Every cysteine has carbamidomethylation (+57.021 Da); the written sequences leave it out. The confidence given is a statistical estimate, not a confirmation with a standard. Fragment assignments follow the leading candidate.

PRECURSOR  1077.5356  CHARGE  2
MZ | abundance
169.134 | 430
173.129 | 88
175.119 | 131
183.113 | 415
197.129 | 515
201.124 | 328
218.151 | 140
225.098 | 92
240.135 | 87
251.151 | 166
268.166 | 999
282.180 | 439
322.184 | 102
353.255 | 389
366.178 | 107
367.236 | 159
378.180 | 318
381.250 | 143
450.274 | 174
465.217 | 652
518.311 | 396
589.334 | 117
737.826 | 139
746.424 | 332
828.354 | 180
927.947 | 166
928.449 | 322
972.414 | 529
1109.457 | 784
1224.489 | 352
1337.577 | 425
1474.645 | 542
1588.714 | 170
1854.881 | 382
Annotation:
* 268.166 = PVA internal
* 1109.457 = y10
* 465.217 = y4
* 1474.645 = y13
* 972.414 = y9
* 197.129 = VP internal
* 282.180 = b3-18
* 169.134 = VP-28 internal
* 1337.577 = y12
* 183.113 = b2-18
* 518.311 = PVAIH internal
* 1854.881 = y17
* 1224.489 = y11
* 201.124 = b2
* 928.449 = y17^2+ 13C
* 378.180 = y3
* 828.354 = y7
* 927.947 = y17^2+
* 251.151 = IH internal
* 367.236 = VPVA internal
* 381.250 = PVAI internal
* 218.151 = y2
* 737.826 = y13^2+
* 366.178 = HLD internal
* 173.129 = a2
Likeliest peptide: VTVPVAIHLDHGSSFESCAK
Match confidence: 0.99
Modified residues: only the fixed ones
Formula: C94H148N26O30S
Calculated mass: 2153.0575 Da
Precursor error: -0.4 ppm
Explained intensity: 85%
Bond coverage: 11 of 19
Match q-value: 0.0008
Protein match: Probable fructose-bisphosphate aldolase (fbaA, P13243)
Order taken from the database: V1-T2, P4-I7, G12-S13, S14-E16, A19-K20

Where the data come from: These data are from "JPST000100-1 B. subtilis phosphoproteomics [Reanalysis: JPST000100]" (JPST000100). Sample origin: Bacillus subtilis. The sample: extract: phosphopeptide enrichment. Proteolysis was carried out with trypsin. Analysis was carried out on TripleTOF 5600.